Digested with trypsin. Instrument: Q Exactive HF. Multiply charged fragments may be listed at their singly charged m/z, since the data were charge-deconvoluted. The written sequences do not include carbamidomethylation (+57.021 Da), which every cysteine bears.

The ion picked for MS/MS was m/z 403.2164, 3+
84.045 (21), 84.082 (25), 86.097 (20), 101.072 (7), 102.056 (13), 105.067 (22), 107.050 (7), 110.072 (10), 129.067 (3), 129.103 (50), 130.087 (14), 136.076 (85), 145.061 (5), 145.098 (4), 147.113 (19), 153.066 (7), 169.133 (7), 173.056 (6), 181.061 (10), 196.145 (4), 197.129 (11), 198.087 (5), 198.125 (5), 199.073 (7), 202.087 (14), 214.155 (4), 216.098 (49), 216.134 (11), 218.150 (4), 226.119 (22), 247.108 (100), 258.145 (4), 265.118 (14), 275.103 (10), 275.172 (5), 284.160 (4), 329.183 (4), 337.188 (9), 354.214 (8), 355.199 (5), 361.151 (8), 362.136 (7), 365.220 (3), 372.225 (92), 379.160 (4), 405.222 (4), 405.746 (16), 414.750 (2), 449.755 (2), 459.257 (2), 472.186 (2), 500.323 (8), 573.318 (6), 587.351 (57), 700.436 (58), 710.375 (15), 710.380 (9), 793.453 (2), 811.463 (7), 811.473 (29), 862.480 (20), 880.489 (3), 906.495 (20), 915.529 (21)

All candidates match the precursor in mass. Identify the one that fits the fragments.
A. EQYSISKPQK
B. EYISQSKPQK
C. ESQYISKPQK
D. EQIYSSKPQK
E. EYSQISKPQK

E, namely EYSQISKPQK. Series b and y, matched ions: 6 for A, 6 for B, 6 for C, 5 for D and 8 for E.

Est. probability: 0.99
What each peak is: {"y1": 147.11, "y2": 275.17, "y3": 372.23, "y4": 500.32, "y5": 587.35, "y6": 700.44, "y7^2": 414.75, "y8": 915.53, "y1-H2O": 129.10, "y1-NH3": 130.09, "y2-NH3": 258.15, "y3-H2O": 354.21, "y3-NH3": 355.20, "y7-NH3": 811.46, "y7-H2O^2": 405.75, "y8-NH3^2": 449.76, "b2-H2O": 275.10, "b3-H2O": 362.14, "a1": 102.06, "a2": 265.12, "internal SQ-H2O": 198.09, "internal PQ-CO": 198.13, "internal SQ": 216.10, "internal SK": 216.13, "internal PQ": 226.12, "internal SQI": 329.18, "internal YSQ-H2O": 361.15, "internal YSQ": 379.16, "Imm-E-H2O": 84.05, "Imm-K-NH3": 84.08, "Imm-L/I": 86.10, "Imm-Q": 101.07, "Imm-Y": 136.08}